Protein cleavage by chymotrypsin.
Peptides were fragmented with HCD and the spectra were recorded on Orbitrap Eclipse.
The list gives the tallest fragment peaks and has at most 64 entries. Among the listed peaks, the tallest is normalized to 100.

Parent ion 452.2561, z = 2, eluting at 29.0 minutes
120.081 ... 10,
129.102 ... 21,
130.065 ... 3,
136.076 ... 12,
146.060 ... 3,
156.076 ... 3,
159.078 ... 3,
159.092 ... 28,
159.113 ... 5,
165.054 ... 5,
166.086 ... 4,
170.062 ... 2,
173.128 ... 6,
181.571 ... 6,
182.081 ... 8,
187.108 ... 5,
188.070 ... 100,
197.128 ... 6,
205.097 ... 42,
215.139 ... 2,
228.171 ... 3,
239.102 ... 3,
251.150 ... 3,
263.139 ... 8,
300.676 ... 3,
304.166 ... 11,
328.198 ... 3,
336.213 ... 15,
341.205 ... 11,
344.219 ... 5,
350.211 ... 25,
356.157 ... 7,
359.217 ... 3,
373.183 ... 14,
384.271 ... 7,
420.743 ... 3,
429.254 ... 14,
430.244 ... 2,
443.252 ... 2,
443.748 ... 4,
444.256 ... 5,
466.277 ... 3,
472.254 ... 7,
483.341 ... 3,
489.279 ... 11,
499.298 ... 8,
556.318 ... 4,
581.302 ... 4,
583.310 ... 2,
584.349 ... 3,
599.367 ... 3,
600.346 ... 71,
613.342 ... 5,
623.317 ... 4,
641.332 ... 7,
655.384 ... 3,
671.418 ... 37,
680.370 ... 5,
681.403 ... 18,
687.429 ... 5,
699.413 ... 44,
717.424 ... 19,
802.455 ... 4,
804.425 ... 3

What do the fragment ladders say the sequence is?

The precursor at m/z 452.2561, charge 2+, has a neutral mass of 902.498 Da.

y ladder (C-terminus first), start = water + proton (19.018):
y1 205.097: +186.079 = W
y2 304.166: +99.069 = V
y(n) 687.429: +383.263 = a gap that this step does not resolve
y(n) 802.455: +115.026 = D
Remaining mass between the last y ion and MH+: 101.05 = T

Start at 1.007 (a proton) and follow the b series from the N-terminus:
b(n) 373.183: +372.176 = tentatively W + W
b(n) 472.254: +99.071 = V
b(n) 600.346: +128.092 = K
b(n) 699.413: +99.067 = V
From the last b ion to the whole peptide (MH+, less water): 186.08 = W

Between the cleavages of b 373.183 and y 687.429, by the precursor mass: 156.10 = R

The peptide assignment is TDRVKVW, for which the calculated mass is 902.497 Da.

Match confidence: 99%
Explained peaks:
- 600.346: b5
- 699.413: b6
- 205.097: y1
- 671.418: a6
- 159.092: Imm-W
- 350.211: b6++
- 681.403: b6-H2O
- 373.183: b3
- 304.166: y2
- 341.205: b6-H2O++
- 499.298: internal DRVK
- 356.157: b3-NH3
- 472.254: b4
- 384.271: internal RVK
- 344.219: y5++
- 444.256: a4
- 687.429: y5
- 802.455: y6
- 228.171: internal VK
- 483.341: internal RVKV
- 300.676: b5++
- 443.252: precursor-H2O++